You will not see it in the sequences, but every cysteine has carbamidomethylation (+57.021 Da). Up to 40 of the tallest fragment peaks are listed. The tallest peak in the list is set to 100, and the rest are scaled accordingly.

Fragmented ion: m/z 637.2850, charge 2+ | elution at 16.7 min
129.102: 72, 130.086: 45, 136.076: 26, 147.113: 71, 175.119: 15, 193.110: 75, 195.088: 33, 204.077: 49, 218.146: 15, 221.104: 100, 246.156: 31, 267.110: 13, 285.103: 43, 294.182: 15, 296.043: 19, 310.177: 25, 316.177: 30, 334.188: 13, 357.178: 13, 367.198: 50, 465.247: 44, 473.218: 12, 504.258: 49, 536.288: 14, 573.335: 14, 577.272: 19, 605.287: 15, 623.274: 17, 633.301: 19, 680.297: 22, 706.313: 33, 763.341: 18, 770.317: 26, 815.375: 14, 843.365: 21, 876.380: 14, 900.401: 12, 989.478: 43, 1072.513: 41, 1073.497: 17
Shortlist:
1) HM(ox)LNEEHGYK - confident
PTMs: oxidation on M2 | Molecular formula: C54H80N16O18S | Calculated mass: 1272.5557 Da | Bond coverage: 7 of 9 | Protein's organism: Proteus mirabilis | Measured neutral mass: 1272.555 Da
Peaks accounted for:
221.10,b2-CH4SO
129.10,y1-H2O
147.11,y1
367.20,y3
504.26,y4
130.09,y1-NH3
989.48,y8
285.10,b2
1072.51,y9-CH4SO
706.31,b6-CH4SO
770.32,b6
136.08,immonium Y
310.18,y2
577.27,b5-CH4SO
633.30,y5
605.29,p-CH4SO²⁺
876.38,y7
357.18,LNE internal
334.19,b3-CH4SO
900.40,b8-CH4SO

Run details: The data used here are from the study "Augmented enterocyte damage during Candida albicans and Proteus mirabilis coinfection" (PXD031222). Organisms in this study: Candida albicans and Proteus mirabilis HI4320. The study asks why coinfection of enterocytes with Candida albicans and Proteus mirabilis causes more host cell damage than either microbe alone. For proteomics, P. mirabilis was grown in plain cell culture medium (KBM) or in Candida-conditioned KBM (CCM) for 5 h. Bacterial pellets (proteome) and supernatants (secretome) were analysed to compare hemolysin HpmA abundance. Sample details: strain: HI4320; medium: KBM cell culture medium; treatment: none (unconditioned medium); time: 5 h. Digestion protease: trypsin. Run on Q Exactive HF.